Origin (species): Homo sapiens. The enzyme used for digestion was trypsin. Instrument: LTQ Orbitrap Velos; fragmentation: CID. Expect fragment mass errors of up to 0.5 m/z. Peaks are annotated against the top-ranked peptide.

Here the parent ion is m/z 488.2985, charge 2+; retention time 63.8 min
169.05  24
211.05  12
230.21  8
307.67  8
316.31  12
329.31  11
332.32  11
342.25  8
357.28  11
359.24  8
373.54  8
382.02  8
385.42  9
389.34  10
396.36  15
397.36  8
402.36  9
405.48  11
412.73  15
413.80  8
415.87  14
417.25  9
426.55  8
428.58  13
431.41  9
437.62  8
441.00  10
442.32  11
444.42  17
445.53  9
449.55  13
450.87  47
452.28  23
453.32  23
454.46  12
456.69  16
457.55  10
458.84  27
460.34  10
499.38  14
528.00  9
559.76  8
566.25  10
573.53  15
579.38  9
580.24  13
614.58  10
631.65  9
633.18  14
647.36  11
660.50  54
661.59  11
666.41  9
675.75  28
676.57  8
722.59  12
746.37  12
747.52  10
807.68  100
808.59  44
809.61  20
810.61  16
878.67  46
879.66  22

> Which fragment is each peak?
ion	m/z
y3 +LIK	373.54
y5 +VT	573.53
y6 +S	660.50
y7 +F	807.68
y8 +A	878.67
b3 +PAF	316.31
y6 isotope	661.59
y7 isotope	808.59
y8 isotope	879.66

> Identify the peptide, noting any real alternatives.
1) PAFSVTLIK, 98%

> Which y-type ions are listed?
y3, y5, y6, y7 and y8.